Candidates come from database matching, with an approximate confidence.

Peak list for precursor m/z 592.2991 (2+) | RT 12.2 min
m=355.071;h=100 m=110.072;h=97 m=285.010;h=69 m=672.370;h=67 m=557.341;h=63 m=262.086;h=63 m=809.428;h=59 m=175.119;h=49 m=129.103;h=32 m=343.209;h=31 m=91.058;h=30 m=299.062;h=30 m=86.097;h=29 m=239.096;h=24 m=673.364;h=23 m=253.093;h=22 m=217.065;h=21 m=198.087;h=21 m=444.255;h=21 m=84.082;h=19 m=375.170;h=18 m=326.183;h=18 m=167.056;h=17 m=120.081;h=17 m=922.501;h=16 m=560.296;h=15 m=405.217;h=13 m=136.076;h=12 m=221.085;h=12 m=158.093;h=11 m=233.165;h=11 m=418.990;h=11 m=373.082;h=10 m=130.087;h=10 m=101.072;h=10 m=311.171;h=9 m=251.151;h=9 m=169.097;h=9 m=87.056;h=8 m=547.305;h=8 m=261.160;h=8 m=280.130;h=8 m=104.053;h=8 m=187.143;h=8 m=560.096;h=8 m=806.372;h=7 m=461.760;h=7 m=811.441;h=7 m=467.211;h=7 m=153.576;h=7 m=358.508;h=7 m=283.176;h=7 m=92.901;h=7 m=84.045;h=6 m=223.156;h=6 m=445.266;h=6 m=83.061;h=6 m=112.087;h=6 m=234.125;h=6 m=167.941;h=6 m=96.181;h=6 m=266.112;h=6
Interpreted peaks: {"y(1)": 175.119, "y(3)": 343.209, "y(4)": 444.255, "y(5)": 557.341, "y(6)": 672.370, "y(7)": 809.428, "y(7)++": 405.217, "y(8)++": 461.760, "b(2)": 262.086, "b(3)": 375.170, "y(1)-NH3": 158.093, "y(3)-NH3": 326.183, "b(2)-CH4SO": 198.087, "b(3)-CH4SO": 311.171, "precursor-CH4SO++": 560.296, "PA internal": 169.097, "LH-CO internal": 223.156, "LH internal": 251.151, "HD internal": 253.093, "Imm-L/I": 86.097, "Imm-N": 87.056, "Imm-M": 104.053, "Imm-H": 110.072, "Imm-R-NH3": 112.087}
Peptide matches:
#1 M[Oxidation]NLHDLTPAR - very strong, 99%
Mods: oxidation on M1; Error: +1.8 ppm; Matched intensity: 52%; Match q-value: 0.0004; Protein match: Large ribosomal subunit protein uL15 (rplO, A0A0K2G9M5); Species: Nitrospira moscoviensis; Observed mass: 1182.584 Da; Order not fixed by the main ion series: M1-N2, P8-A9

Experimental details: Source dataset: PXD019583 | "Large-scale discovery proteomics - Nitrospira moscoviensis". The analysed material came from Nitrospira moscoviensis. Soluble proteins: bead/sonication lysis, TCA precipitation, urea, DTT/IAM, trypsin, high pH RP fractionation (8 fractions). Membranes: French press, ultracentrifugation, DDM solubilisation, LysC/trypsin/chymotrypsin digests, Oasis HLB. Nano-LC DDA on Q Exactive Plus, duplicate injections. Conditions of this sample: strain: M-1; genome: NZ_CP011801.1; material: cells; medium: NOB mineral salts medium with nitrite; setting: membrane bioreactor, steady state; extract: membrane protein fraction (DDM solubilised). Digest: trypsin.